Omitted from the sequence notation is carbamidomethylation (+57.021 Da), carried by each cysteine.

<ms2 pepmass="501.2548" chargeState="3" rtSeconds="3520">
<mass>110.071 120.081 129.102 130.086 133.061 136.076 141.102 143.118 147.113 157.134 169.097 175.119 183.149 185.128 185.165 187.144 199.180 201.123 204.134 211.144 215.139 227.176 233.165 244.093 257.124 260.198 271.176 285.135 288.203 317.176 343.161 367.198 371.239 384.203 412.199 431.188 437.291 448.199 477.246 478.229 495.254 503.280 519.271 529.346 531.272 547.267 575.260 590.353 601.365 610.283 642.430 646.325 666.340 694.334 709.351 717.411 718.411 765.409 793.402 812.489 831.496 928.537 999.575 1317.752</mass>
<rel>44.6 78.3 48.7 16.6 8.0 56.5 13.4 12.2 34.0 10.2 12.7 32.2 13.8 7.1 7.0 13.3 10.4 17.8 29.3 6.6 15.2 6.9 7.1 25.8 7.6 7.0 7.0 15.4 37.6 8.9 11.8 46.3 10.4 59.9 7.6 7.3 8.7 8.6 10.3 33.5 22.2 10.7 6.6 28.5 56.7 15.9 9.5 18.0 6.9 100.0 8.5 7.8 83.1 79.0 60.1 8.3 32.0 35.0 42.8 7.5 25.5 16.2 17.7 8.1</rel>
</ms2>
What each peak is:
  147.113 y_1
  204.134 y_2
  367.198 y_3
  495.254 y_4
  610.283 y_5
  709.351 y_6
  384.203 b_3
  531.272 b_4
  694.334 b_5
  793.402 b_6
  129.102 y_1-H2O
  130.086 y_1-NH3
  477.246 y_4-H2O
  478.229 y_4-NH3
  503.280 a_4
  666.340 a_5
  765.409 a_6
  244.093 internal DQ
  285.135 internal HF
  343.161 internal VDQ
  448.199 internal HFY
  547.267 internal VHFY
  110.071 imm H
  120.081 imm F
  136.076 imm Y
Candidates, best first:
  FVHFYVVDQYGK 99%
PTMs: none | Molecular formula: C74H100N16O18 | Share of listed intensity explained: 67%

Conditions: Protease used: trypsin. The data come from Orbitrap Exploris 480.